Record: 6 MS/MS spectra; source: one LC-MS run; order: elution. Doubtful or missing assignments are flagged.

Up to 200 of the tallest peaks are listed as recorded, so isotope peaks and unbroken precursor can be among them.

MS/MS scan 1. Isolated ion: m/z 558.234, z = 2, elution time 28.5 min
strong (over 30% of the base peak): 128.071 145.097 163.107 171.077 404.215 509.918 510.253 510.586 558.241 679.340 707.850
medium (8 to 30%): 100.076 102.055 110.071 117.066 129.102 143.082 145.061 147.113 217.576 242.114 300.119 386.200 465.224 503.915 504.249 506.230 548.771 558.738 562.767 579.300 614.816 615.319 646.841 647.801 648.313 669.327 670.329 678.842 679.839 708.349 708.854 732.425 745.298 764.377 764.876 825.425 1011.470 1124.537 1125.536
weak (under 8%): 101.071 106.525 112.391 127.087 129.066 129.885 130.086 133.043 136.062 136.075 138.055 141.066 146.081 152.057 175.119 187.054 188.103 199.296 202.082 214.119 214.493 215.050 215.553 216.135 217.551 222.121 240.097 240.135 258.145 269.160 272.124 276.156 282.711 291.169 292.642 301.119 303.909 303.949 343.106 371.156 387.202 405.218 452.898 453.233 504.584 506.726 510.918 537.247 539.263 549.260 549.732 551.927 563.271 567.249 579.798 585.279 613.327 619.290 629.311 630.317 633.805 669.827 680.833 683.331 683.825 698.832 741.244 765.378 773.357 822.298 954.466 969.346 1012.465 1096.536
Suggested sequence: C[Pyro-carbamidomethyl]AQC[Carbamidomethyl]HTVEK (confidence 0.40)
Neutral mass: 1114.453 Da
Fragment matches:
m/z 129.102: y1-H2O
m/z 147.113: y1
m/z 102.055: imm(E)
m/z 110.071: imm(H)
m/z 258.145: y2-H2O
m/z 773.357: y6
m/z 741.244: b6
m/z 130.086: y1-NH3
m/z 343.106: b3
m/z 101.071: imm(Q)
m/z 276.156: y2
m/z 822.298: b7-H2O
m/z 187.054: a2
m/z 133.043: imm(C(cam))
m/z 969.346: b8
m/z 613.327: y5
m/z 215.050: b2

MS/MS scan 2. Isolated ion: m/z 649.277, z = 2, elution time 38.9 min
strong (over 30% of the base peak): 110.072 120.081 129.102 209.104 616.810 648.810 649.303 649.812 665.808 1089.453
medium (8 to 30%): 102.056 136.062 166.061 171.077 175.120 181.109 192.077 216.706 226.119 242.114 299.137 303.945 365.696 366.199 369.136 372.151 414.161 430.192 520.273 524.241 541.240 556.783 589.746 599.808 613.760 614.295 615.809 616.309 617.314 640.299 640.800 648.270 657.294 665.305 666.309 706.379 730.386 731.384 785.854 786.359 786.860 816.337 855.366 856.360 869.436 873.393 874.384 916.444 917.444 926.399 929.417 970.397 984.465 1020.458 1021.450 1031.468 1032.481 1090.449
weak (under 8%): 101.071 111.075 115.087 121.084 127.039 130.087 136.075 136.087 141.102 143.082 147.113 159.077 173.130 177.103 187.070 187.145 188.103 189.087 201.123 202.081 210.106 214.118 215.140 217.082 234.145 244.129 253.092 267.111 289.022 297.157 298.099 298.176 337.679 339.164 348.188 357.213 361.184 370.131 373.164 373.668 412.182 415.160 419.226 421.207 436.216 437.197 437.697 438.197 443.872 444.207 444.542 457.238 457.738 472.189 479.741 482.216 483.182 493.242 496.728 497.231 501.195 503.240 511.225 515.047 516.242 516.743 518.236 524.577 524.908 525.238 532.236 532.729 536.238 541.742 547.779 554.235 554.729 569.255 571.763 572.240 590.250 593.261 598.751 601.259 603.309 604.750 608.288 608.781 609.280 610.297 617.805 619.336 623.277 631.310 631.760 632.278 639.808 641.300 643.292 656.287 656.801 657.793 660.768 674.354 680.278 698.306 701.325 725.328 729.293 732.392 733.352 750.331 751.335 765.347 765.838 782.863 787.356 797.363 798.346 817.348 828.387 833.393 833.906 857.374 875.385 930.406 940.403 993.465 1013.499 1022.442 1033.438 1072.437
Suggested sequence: AHC[Carbamidomethyl]LSEVEHDT (confidence 0.99)
Molecular formula: C52H80N16O21S; Theoretical neutral mass: 1296.5405 Da; Intensity explained: 19%; Bond coverage: 9 of 10; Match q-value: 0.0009; Neutral mass: 1296.539 Da
Fragment matches:
m/z 209.104: b2
m/z 110.072: imm(H)
m/z 1089.453: y9
m/z 369.136: b3
m/z 372.151: y3
m/z 816.337: y7
m/z 181.109: a2
m/z 613.760: y10++
m/z 1090.449: y9 M+1
m/z 929.417: y8
m/z 589.746: b10++
m/z 102.056: y1-H2O
m/z 926.399: b8
m/z 210.106: b2 M+1
m/z 532.236: b9++
m/z 590.250: b10++ M+1
m/z 797.363: b7
m/z 501.195: y4
m/z 817.348: y7 M+1
m/z 482.216: b4
m/z 680.278: b6-H2O
m/z 604.750: y10-H2O++
m/z 217.082: y2-H2O
m/z 569.255: b5
m/z 483.182: y4-H2O
m/z 111.075: imm(H) M+1

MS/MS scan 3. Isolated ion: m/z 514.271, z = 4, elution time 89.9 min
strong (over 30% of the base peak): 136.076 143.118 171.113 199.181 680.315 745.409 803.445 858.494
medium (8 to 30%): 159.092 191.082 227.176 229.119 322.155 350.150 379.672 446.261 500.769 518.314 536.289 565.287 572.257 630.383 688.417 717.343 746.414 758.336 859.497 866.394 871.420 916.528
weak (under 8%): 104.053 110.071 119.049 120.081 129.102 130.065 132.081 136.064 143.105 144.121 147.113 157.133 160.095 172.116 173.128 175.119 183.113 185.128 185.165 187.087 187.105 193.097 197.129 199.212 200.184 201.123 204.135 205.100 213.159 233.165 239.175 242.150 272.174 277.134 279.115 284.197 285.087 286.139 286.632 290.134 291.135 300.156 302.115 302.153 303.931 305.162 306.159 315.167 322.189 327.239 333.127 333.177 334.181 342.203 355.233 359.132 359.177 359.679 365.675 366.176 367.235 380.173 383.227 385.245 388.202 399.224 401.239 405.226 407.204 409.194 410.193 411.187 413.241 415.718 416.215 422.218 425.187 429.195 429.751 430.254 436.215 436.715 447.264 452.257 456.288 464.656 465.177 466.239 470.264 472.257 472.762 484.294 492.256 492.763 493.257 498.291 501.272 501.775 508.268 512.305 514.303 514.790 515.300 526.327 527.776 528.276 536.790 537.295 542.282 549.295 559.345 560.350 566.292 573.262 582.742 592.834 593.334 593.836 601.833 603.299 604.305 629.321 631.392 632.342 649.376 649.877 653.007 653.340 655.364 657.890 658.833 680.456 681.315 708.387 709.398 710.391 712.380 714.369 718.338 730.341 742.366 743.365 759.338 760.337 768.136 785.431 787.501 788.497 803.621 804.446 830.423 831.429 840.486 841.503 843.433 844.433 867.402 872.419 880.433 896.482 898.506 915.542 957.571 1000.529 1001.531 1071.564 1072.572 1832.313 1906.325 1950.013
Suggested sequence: none found
Neutral mass: 2053.055 Da

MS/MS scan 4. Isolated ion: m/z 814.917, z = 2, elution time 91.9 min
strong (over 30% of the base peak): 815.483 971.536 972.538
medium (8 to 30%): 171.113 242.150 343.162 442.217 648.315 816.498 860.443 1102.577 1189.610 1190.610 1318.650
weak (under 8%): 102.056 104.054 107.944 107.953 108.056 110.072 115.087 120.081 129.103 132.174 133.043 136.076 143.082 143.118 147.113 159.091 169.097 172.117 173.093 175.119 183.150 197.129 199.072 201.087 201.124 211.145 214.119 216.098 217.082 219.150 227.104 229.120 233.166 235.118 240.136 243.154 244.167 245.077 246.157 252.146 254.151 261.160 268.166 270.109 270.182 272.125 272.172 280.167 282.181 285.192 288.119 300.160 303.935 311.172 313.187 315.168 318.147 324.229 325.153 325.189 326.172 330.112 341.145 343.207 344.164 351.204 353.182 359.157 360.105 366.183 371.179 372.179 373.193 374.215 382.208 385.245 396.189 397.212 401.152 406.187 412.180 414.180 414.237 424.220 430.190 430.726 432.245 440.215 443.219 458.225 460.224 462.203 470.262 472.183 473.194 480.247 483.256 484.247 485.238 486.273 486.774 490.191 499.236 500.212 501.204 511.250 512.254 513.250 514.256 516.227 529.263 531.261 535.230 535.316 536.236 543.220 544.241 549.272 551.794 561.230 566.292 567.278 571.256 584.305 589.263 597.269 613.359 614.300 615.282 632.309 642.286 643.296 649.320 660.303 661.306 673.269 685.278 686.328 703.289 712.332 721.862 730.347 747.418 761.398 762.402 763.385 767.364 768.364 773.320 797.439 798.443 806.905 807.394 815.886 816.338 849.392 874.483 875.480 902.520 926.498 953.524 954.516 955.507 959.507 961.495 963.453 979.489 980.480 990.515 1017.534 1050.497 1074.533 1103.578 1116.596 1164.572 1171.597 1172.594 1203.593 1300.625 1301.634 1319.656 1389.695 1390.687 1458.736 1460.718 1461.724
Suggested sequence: VAAAES[Dehydrated]M[Oxidation]PLLLEC[Carbamidomethyl]AR (confidence 0.45) or VAAAE[Dehydrated]SM[Oxidation]PLLLEC[Carbamidomethyl]AR (confidence 0.40)
The fragments leave the site open.
Neutral mass: 1627.819 Da
Fragment matches (first sequence):
m/z 971.536: y8
m/z 972.538: y8 M+1
m/z 242.150: b3
m/z 171.113: b2
m/z 648.315: y5
m/z 343.162: int(AAAE)
m/z 535.230: y4
m/z 313.187: b4
m/z 761.398: y6
m/z 511.250: b6
m/z 406.187: y3
m/z 143.118: a2
m/z 201.087: int(AE)
m/z 143.082: int(AA)
m/z 486.273: y8++
m/z 272.125: int(AAE)
m/z 285.192: a4
m/z 175.119: y1
m/z 214.119: int(AAA)
m/z 874.483: y7
m/z 762.402: y6 M+1
m/z 649.320: y5 M+1
m/z 954.516: y8-NH3
m/z 341.145: int(AAES[Dehydrated])
m/z 115.087: int(AA-CO)
m/z 536.236: y4 M+1
m/z 270.109: int(AES[Dehydrated])
m/z 243.154: b3 M+1
m/z 486.774: y8++ M+1
m/z 246.157: y2
m/z 483.256: a6
m/z 133.043: imm(C(cam))
m/z 199.072: int(ES[Dehydrated])
m/z 211.145: int(PL)
m/z 424.220: b5-H2O
m/z 183.150: int(PL-CO)
m/z 324.229: int(PLL)
m/z 102.056: imm(E)
m/z 173.093: int(AE-CO)
m/z 875.480: y7 M+1
m/z 344.164: int(AAAE) M+1
m/z 172.117: b2 M+1
m/z 953.524: y8-H2O
m/z 104.054: imm(M)
m/z 512.254: b6 M+1

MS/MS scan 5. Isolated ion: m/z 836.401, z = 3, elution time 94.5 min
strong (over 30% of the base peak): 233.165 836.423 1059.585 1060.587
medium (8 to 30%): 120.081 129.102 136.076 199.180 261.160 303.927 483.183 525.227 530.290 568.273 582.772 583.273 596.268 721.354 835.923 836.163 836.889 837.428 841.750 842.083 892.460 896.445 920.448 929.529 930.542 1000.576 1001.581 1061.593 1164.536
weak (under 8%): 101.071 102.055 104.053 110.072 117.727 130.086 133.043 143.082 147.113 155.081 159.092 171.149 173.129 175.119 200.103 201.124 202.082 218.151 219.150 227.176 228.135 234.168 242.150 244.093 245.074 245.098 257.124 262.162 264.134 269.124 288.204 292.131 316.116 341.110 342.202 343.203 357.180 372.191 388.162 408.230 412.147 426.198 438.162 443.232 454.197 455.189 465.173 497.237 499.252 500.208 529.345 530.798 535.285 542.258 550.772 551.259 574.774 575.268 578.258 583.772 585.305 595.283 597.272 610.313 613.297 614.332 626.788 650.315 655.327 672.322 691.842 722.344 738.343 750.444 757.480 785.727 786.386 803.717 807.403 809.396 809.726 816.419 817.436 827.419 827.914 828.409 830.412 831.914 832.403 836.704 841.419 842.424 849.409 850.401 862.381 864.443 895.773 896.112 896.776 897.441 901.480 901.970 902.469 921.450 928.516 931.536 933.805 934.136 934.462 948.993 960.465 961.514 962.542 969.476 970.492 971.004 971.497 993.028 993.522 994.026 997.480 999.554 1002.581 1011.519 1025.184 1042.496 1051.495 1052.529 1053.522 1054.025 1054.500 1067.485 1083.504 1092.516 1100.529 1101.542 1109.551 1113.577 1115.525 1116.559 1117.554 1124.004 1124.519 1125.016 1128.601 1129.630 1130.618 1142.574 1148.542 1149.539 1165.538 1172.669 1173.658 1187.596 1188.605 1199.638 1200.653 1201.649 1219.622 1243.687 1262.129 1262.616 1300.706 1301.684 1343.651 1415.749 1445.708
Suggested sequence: FLFVDKNFMNSPM[Oxidation]AQADW[Dioxidation]VAK (confidence 0.65) or FLFVDKNFMNSP[Oxidation]MAQADW[Dioxidation]VAK (confidence 0.15) or FLFVDKNFM[Oxidation]NSPMAQADW[Dioxidation]VAK (confidence 0.05)
The fragments leave the site open.
Neutral mass: 2506.181 Da
Fragment matches (first sequence):
m/z 233.165: a2
m/z 120.081: imm(F)
m/z 582.772: y10++
m/z 261.160: b2
m/z 129.102: y1-H2O
m/z 583.273: y10++ M+1
m/z 920.448: y8
m/z 721.354: y6
m/z 1164.536: y10
m/z 921.450: y8 M+1
m/z 408.230: b3
m/z 849.409: y7
m/z 147.113: y1
m/z 218.151: y2
m/z 1165.538: y10 M+1
m/z 550.772: y10-CH4SO++
m/z 159.092: imm(W)
m/z 101.071: imm(Q)
m/z 104.053: imm(M)
m/z 650.315: y5
m/z 130.086: y1-NH3
m/z 583.772: y10++ M+2
m/z 234.168: a2 M+1
m/z 993.522: b8-H2O
m/z 1067.485: y9
m/z 201.124: y2-NH3
m/z 535.285: y4
m/z 262.162: b2 M+1
m/z 1142.574: b9
m/z 1343.651: b11
m/z 672.322: b11++

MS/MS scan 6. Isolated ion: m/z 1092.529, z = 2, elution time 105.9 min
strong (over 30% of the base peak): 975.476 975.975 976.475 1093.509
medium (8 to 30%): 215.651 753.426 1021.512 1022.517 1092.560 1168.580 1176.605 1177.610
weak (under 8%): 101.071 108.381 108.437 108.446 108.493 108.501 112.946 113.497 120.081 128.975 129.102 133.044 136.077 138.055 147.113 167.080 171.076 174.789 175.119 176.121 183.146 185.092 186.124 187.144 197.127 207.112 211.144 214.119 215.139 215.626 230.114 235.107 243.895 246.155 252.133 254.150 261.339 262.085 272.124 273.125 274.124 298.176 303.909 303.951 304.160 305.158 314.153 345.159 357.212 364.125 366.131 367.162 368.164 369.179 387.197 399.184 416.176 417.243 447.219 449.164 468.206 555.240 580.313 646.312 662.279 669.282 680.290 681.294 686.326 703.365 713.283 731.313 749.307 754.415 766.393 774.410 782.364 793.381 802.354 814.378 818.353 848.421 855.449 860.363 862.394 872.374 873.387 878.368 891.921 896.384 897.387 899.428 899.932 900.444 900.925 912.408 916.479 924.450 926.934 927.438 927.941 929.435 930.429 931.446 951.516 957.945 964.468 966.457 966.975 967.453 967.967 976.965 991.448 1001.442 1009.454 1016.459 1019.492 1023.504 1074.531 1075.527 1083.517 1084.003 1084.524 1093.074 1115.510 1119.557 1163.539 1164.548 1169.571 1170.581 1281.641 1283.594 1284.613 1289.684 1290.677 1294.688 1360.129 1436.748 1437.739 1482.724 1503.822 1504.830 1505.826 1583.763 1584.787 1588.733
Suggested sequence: FSPPGDTSNLFPGTWYLER (confidence 0.99)
Molecular formula: C102H142N24O30; Theoretical neutral mass: 2183.0324 Da; Intensity explained: 52%; Bond coverage: 13 of 18; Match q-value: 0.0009; Neutral mass: 2183.043 Da
Fragment matches:
m/z 975.975: y17++ M+1
m/z 975.476: y17++
m/z 976.475: y17++ M+2
m/z 1021.512: y8
m/z 1022.517: y8 M+1
m/z 1168.580: y9
m/z 175.119: y1
m/z 367.162: int(PPGD)
m/z 966.975: y17-NH3++
m/z 120.081: imm(F)
m/z 927.438: y16++ M+1
m/z 1583.763: y13
m/z 926.934: y16++
m/z 966.457: y17-H2O++
m/z 1281.641: y10
m/z 1083.517: p-H2O++
m/z 1084.003: p-NH3++
m/z 580.313: y4
m/z 927.941: y16++ M+2
m/z 1482.724: y12
m/z 1016.459: b10
m/z 136.077: imm(Y)
m/z 1164.548: b11 M+1
m/z 924.450: y7
m/z 417.243: y3
m/z 1163.539: b11
m/z 766.393: y5
m/z 176.121: y1 M+1
m/z 185.092: int(SP)
m/z 304.160: y2
m/z 252.133: int(PPG)
m/z 555.240: int(PPGDTS)
m/z 468.206: int(PPGDT)
m/z 207.112: a2
m/z 368.164: int(PPGD) M+1
m/z 314.153: b3-H2O
m/z 235.107: b2
m/z 167.080: int(SP-H2O)

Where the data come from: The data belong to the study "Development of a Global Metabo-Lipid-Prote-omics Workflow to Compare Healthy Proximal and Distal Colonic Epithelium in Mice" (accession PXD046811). The sample analysed here came from Mus musculus. The sample: genotype: wild type; health: healthy. The digest was prepared with trypsin. Acquired on Q Exactive HF-X with HCD.